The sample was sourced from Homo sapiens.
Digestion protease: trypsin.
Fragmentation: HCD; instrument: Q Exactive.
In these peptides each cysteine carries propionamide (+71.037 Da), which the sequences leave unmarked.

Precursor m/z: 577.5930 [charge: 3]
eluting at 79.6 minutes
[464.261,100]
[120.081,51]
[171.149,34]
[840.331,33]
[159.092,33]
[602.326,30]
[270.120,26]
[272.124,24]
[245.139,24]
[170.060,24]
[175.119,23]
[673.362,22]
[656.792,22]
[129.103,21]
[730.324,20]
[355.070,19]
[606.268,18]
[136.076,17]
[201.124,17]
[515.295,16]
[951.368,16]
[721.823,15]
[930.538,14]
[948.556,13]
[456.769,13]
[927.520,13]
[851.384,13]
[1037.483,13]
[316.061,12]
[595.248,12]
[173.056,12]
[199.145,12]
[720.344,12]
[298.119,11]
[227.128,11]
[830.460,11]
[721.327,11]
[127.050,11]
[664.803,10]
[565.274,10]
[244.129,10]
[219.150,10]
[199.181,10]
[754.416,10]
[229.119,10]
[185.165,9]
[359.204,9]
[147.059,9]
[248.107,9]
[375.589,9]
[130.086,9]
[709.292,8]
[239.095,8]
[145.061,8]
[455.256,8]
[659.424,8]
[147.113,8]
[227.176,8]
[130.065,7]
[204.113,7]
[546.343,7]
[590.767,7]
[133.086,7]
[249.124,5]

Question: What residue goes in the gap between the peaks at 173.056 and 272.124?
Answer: Delta = 99.068; match: valine (V) (residue mass 99.068).

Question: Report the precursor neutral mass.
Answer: Take the m/z, subtract 1.00728, multiply what remains by 3, and you get 1729.757 Da.

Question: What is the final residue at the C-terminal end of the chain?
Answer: Asparagine (N)

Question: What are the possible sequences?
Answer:
#1 GDVFTCSVMHEALHN (prob. 99%)

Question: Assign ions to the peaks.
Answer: 120.08 imm F, 270.12 y2, 272.12 b3, 656.79 y11²⁺, 730.32 y12²⁺, 606.27 y10²⁺, 721.82 y12-H2O²⁺ iso1, 851.38 y7, 1037.48 y9, 173.06 b2, 720.34 y6, 721.33 y12-H2O²⁺, 127.05 y2-NH3²⁺, 565.27 y5-H2O, 244.13 a3, 145.06 a2

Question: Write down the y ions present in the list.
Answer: y2, y6, y7, y9, y10, y11 and y12.